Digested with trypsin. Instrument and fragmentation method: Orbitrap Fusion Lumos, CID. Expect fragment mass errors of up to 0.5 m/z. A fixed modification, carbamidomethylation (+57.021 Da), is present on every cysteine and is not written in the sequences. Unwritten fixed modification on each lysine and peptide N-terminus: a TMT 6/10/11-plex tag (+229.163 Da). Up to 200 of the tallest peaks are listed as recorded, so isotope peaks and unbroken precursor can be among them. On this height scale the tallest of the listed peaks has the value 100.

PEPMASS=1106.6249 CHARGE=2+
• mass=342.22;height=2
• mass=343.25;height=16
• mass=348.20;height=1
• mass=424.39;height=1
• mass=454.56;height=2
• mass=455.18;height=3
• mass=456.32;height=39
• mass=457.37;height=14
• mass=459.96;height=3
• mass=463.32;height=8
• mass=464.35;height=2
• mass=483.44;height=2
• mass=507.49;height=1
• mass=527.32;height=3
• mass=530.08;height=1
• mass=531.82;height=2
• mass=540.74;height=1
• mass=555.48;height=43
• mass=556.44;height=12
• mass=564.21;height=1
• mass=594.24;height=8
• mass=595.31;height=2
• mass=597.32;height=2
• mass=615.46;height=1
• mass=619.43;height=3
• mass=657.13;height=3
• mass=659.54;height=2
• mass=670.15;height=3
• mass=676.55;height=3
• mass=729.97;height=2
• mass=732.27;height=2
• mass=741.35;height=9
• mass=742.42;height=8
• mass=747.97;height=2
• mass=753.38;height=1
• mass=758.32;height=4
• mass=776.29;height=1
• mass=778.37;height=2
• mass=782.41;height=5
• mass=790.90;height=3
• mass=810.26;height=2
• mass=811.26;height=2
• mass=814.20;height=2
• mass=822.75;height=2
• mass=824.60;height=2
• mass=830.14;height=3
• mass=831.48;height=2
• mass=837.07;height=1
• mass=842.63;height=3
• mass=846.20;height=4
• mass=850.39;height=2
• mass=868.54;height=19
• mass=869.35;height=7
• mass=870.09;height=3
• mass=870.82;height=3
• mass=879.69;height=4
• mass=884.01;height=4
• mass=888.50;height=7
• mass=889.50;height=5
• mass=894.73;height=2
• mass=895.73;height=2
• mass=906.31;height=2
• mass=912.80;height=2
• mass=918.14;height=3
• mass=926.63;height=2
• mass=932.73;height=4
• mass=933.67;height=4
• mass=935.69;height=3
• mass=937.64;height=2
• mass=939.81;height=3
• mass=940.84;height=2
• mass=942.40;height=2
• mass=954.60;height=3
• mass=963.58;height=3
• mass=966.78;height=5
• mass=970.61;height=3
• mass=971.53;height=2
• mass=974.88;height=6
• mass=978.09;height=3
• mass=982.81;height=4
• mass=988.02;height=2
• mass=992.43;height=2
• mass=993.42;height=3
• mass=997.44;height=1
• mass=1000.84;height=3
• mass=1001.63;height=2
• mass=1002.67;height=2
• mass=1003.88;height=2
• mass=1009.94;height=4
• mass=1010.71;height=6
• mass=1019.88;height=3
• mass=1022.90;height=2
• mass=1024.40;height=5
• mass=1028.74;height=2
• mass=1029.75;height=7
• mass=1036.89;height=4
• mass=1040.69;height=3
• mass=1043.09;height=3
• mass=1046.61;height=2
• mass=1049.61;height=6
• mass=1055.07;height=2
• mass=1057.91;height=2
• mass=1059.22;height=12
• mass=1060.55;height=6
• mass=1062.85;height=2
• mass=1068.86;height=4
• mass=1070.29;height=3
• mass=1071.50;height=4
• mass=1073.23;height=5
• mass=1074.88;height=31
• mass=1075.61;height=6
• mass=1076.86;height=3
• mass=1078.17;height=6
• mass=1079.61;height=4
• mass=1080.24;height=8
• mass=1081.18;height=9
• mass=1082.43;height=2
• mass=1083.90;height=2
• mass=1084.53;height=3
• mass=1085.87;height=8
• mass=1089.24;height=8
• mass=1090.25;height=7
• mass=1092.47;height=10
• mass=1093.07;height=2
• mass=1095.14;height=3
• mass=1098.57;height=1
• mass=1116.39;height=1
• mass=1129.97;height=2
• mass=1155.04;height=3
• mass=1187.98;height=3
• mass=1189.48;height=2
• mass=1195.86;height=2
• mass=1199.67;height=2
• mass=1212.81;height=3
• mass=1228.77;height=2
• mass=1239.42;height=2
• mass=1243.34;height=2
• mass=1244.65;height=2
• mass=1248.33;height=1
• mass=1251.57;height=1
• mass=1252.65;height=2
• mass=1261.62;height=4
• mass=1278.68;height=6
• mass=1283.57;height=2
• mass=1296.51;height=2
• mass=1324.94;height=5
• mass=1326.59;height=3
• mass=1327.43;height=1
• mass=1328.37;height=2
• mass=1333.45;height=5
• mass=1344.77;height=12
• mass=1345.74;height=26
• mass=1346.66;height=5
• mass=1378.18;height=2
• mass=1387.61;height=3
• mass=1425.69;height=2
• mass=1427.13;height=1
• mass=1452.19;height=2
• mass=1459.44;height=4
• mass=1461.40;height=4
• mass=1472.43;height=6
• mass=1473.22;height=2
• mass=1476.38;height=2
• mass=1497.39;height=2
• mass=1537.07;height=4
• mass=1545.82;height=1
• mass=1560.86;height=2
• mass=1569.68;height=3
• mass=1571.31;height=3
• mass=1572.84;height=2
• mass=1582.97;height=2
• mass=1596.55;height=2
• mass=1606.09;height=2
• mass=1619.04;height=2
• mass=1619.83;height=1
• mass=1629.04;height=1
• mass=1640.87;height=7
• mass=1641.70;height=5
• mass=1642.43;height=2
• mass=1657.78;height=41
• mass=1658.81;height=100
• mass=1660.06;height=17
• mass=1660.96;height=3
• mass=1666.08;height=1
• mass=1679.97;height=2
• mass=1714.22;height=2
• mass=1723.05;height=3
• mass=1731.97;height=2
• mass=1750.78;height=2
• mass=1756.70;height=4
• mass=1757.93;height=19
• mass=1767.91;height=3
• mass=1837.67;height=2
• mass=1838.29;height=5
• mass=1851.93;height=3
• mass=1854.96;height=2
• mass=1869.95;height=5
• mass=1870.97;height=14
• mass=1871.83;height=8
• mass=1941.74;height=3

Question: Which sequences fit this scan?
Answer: IIVPTDTQNIFFMSK
Match probability: 99%

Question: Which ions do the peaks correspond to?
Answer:
y2 +SK: 463.32
y3 +M: 594.24
y4 +F: 741.35
y5 +F: 888.50
y9: 1344.77
y12 +PTD: 1657.78
y14 +IV: 1869.95
b1 +I: 343.25
b2 +I: 456.32
b3 +V: 555.48
b6 +PTD: 868.54
y12-NH3: 1640.87
y14-H2O: 1851.93
b8-H2O: 1079.61
a3: 527.32
b2 isotope: 457.37
y2 isotope: 464.35
b3 isotope: 556.44
y3 isotope: 595.31
b6 isotope: 869.35
y5 isotope: 889.50
y12-NH3 isotope: 1641.70

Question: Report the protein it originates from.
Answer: Alpha-1-antichymotrypsin (SERPINA3, P01011), residues 402 to 416.